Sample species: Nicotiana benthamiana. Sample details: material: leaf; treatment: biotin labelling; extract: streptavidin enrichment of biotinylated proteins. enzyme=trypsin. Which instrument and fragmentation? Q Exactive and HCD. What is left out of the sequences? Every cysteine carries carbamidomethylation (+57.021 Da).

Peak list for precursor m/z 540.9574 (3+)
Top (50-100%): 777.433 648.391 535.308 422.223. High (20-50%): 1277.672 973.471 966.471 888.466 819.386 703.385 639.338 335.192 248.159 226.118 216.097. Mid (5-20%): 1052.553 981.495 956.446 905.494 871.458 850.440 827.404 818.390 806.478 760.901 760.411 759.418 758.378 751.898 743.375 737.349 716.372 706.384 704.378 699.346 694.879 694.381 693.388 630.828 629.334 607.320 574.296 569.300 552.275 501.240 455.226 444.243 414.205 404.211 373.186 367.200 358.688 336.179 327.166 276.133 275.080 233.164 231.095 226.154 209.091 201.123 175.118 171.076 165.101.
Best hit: TNKPQFQEIISSTK [0.99]
Mods: none
Calculated mass: 1619.8519 Da
Intensity explained: 73%
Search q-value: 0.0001
Measured neutral mass: 1619.850 Da
Residues whose order the peaks leave open: P4-Q5, T13-K14
Peak assignments:
ion	m/z
y2	248.16
y3	335.19
y4	422.22
y5	535.31
y6	648.39
y7	777.43
y8	905.49
y9	1052.55
y11	1277.67
y11++	639.34
y12++	703.39
y13++	760.41
b2	216.10
b5	569.30
b6	716.37
b6++	358.69
b8	973.47
y4-H2O	404.21
y7-H2O	759.42
y8-NH3	888.47
y8-H2O++	444.24
y11-NH3++	630.83
y12-H2O++	694.38
y12-NH3++	694.88
y13-NH3++	751.90
b3-NH3	327.17
b5-NH3	552.28
b6-NH3	699.35
b7-NH3	827.40
b7-NH3++	414.21
b8-NH3	956.45
int(IS)	201.12
int(PQ)	226.12
int(KP)	226.15
int(QF)	276.13
int(PQF)	373.19
int(PQFQEI)	743.38